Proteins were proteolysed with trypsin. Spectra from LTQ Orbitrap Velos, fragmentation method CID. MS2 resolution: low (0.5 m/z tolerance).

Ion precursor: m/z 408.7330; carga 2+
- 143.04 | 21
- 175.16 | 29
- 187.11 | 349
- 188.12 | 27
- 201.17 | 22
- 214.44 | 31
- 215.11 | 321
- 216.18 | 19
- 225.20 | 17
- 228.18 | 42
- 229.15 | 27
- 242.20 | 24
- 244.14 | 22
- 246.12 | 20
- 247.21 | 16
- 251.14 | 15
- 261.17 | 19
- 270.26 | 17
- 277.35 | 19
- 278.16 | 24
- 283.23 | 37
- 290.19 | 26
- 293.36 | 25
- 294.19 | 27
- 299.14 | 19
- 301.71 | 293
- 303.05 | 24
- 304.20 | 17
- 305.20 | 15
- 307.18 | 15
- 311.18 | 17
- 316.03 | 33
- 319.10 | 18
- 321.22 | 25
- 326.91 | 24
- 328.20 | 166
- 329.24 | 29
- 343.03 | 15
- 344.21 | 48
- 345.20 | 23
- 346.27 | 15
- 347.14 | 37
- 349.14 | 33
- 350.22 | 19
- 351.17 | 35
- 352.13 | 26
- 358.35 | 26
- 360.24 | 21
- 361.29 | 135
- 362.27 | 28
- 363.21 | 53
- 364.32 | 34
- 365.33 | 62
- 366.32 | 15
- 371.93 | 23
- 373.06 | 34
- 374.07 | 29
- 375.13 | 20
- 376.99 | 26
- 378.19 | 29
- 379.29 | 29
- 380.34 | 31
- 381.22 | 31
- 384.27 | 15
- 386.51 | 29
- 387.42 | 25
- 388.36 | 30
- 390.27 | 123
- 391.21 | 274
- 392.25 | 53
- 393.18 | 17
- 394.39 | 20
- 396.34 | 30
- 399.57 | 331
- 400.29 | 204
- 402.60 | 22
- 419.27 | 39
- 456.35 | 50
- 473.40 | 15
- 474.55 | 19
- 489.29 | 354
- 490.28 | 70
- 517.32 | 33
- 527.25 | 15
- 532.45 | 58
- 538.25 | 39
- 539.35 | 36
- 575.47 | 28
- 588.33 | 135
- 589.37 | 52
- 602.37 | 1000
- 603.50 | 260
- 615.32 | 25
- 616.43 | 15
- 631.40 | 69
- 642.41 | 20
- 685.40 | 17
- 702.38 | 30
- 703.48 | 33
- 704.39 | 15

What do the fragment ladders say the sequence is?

The uncharged mass of the precursor at m/z 408.7330 (2+) is 815.451 Da.

y series, read from the C-terminus, starting from water plus a proton (19.018):
y1 175.16: +156.14 = R
y2 290.19: +115.03 = D
y3 361.29: +71.10 = A
y4 489.29: +128.00 = K/Q
y5 602.37: +113.08 = L/I
Between the last y ion and the whole peptide (MH+): 214.09 = possibly D + V, or L/I + T

b ions read from the N-terminal end; the starting point is a proton (1.007):
b2 215.11: +214.10 = possibly D + V, or L/I + T
b3 328.20: +113.09 = L/I
b4 456.35: +128.15 = K/Q
b 642.41: +186.06 = possibly W, or A + D, or E + G, or S + V
The whole peptide (MH+ - H2O) lies 156.04 above the last b ion, matching R

Combined: <gap 214.10>L(K/Q)ADR. These steps give only the mass of each gap. L stands for leucine or isoleucine, which have the same mass.

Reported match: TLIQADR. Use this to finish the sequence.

214.10: TL, 214.132 by calculation
The peptide's calculated mass is 815.450 Da.

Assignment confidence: 99%
Labelled peaks: 175.16 [y1]; 187.11 [a2]; 215.11 [b2]; 290.19 [y2]; 301.71 [y5²⁺]; 328.20 [b3]; 344.21 [y3-NH3]; 361.29 [y3]; 362.27 [y3 M+1]; 399.57 [precursor-H2O²⁺]; 456.35 [b4]; 489.29 [y4]; 490.28 [y4 M+1]; 602.37 [y5]; 603.50 [y5 M+1]; 642.41 [b6]